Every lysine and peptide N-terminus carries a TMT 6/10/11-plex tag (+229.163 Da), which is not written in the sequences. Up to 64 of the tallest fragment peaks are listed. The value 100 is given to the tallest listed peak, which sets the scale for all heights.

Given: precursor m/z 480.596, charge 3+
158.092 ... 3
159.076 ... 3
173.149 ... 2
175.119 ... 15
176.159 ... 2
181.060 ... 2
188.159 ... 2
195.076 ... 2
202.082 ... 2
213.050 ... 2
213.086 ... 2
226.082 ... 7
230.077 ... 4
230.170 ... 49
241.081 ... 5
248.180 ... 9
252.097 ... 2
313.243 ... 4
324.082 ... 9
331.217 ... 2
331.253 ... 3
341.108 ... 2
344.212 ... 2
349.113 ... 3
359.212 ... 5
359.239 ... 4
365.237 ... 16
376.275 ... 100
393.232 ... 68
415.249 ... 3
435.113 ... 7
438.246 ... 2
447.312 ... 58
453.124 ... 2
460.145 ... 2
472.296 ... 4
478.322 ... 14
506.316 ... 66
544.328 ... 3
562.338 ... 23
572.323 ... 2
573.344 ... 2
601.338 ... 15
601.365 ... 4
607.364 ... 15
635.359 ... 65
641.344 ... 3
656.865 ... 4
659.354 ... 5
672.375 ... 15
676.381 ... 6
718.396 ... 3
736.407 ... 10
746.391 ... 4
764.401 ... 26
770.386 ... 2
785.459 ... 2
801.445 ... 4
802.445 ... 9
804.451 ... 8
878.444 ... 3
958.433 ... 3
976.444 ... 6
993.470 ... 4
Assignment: YLEENDAK - secure
Molecular formula: C58[13C]8H104N12[15N]2O21
Theoretical neutral mass: 1438.7710 Da
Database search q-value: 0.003
Matched peaks: 376.28 is y1; 393.23 is b1; 506.32 is b2; 635.36 is b3; 447.31 is y2; 230.17 is tag ion; 764.40 is b4; 562.34 is y3; 365.24 is a1; 607.36 is a3; 478.32 is a2; 736.41 is a4; 676.38 is y4; 976.44 is b6-NH3; 659.35 is y4-NH3; 746.39 is b4-H2O; 993.47 is b6; 230.08 is ND internal; 878.44 is b5; 544.33 is y3-H2O; 202.08 is ND-CO internal

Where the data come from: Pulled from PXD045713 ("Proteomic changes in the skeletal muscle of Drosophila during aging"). In terms of species, the sample is from Drosophila melanogaster. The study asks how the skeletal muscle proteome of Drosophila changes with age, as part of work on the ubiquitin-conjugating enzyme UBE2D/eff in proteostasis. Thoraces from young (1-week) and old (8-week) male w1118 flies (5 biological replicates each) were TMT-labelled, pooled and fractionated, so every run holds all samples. Experimental condition: run type: fraction series; strain: w1118; material: thorax (skeletal muscle), male; mixed conditions: age 1 week and 8 weeks; fraction: 4. The enzyme used for digestion was trypsin. The fragmentation method was HCD, and the measurements were made on Orbitrap Fusion.